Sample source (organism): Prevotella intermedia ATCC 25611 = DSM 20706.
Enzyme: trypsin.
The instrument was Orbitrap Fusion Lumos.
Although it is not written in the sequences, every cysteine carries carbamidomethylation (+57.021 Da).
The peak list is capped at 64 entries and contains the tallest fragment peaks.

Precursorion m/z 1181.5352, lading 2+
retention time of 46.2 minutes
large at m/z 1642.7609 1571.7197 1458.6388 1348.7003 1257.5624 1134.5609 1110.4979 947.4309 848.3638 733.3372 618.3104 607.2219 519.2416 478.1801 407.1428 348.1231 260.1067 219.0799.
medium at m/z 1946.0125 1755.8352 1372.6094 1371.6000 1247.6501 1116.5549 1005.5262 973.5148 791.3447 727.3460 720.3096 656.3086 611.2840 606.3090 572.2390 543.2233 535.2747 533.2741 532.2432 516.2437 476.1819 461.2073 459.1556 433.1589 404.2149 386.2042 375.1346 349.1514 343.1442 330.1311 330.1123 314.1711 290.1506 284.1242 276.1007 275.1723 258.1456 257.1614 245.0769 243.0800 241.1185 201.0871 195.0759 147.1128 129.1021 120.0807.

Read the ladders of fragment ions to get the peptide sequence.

The precursor is at m/z 1181.5352, its charge is 2+, and its neutral mass is 2361.056 Da.

We read the y series from the C-terminus, starting from water plus a proton (19.018):
y1 147.1128: +128.0950 = K
y2 275.1723: +128.0595 = Q
y3 404.2149: +129.0426 = E
y4 519.2416: +115.0267 = D
y5 618.3104: +99.0688 = V
y6 733.3372: +115.0268 = D
y7 848.3638: +115.0266 = D
y8 947.4309: +99.0671 = V
y9 1110.4979: +163.0670 = Y
y10 1257.5624: +147.0645 = F
y11 1371.6000: +114.0376 = N
y12 1458.6388: +87.0388 = S
y13 1571.7197: +113.0809 = L/I
y14 1642.7609: +71.0412 = A
y15 1755.8352: +113.0743 = L/I
From the final y ion to the full peptide (MH+): 606.23 = a gap (residues unknown)

b series, read from the N-terminus, beginning at a proton (1.007):
b2 260.1067: +259.0994 = possibly C(+57.02) + V, or M + Q (order not shown)
b3 407.1428: +147.0361 = M(+15.99)
b4 478.1801: +71.0373 = A
b5 607.2219: +129.0418 = E
b6 720.3096: +113.0877 = L/I
b7 791.3447: +71.0351 = A

These singly charged ions give only part of the sequence: [gap 259.0994]M[+15.9949]AELALSNFYVDDVDEQK. Each L may be isoleucine.

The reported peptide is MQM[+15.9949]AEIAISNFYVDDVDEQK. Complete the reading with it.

259.0994 = MQ (calculated 259.099)
Total: 2361.050 Da calculated, 2361.056 Da from the precursor.

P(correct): 0.95
Identified fragments: 1458.6388 y12; 260.1067 b2; 848.3638 y7; 519.2416 y4; 607.2219 b5; 733.3372 y6; 407.1428 b3; 947.4309 y8; 348.1231 internal M[+15.9949]AE; 219.0799 internal M[+15.9949]A; 478.1801 b4; 1642.7609 y14; 1110.4979 y9; 618.3104 y5; 1257.5624 y10; 1571.7197 y13; 386.2042 y3-H2O; 120.0807 imm(F); 349.1514 internal SNF; 543.2233 b5-CH4SO; 791.3447 b7; 330.1123 internal M[+15.9949]AE-H2O; 275.1723 y2; 1755.8352 y15; 343.1442 b3-CH4SO; 476.1819 internal QM[+15.9949]AE; 720.3096 b6; 461.2073 internal M[+15.9949]AEI; 258.1456 y2-NH3; 276.1007 internal QM[+15.9949]; 201.0871 internal AE; 1372.6094 y11 M+1; 257.1614 y2-H2O; 314.1711 internal AEI; 404.2149 y3; 727.3460 b7-CH4SO; 147.1128 y1; 129.1021 y1-H2O; 330.1311 internal VDD; 656.3086 b6-CH4SO; 245.0769 internal DE; 243.0800 b2-NH3; 1371.6000 y11